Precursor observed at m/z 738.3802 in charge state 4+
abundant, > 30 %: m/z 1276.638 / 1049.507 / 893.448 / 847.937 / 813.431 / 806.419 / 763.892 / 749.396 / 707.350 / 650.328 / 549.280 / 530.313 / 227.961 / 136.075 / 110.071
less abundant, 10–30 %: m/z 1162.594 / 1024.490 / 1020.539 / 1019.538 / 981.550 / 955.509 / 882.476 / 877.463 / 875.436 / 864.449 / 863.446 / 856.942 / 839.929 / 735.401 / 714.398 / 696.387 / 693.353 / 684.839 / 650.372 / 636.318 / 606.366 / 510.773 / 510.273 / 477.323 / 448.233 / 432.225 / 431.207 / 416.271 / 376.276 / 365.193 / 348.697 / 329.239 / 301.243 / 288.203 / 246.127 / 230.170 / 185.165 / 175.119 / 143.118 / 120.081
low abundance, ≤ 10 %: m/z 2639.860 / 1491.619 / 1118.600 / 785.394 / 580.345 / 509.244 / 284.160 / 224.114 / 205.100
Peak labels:
110.071: imm(H)
136.075: imm(Y)
175.119: y1
230.170: whole tag
288.203: y2
301.243: a1
329.239: b1
365.193: LNH internal
416.271: b2
431.207: y3-NH3
448.233: y3
530.313: b3
549.280: y4
650.328: y5
696.387: b5-H2O
707.350: b11^2+
714.398: b5
749.396: y6
763.892: b12^2+
806.419: y7
813.431: b13^2+
847.937: b14-H2O^2+
856.942: b14^2+
875.436: y8-H2O
877.463: b6
893.448: y8
1024.490: y9
1049.507: b8
1162.594: b9
1276.638: b10
Rank 1: [+229.1629]-VSNPSYGDLNHLVSLTMSGVTTC[+57.0215]LR (high)
Modifications: a TMT 6/10/11-plex tag on the N-terminus and carbamidomethylation on C23
Chemical formula: C123[13C]4H209N34[15N]O41S2
Monoisotopic mass: 2949.4891 Da
Mass error: +0.9 ppm
Matched intensity: 65%
Bond coverage: 21 of 24
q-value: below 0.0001
Observed mass: 2949.492 Da

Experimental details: The origin of the sample is Drosophila melanogaster. 18-24 h embryos lysed in NP40 buffer; anti-HA magnetic bead IP; methanol/chloroform precipitation, trypsin digestion, TMT10plex labelling, pooled; MudPIT (C18/SCX) nanoLC-MS/MS with data-dependent HCD on Orbitrap. Experimental condition: material: embryos; time: 18-24 h after egg laying; extract: anti-HA immunoprecipitation; mixed conditions: BRWD3-HA IP and Oregon-R control IP, 3 replicates each. Digestion of the proteins employed trypsin. Instrument: Orbitrap Fusion (fragmentation by HCD).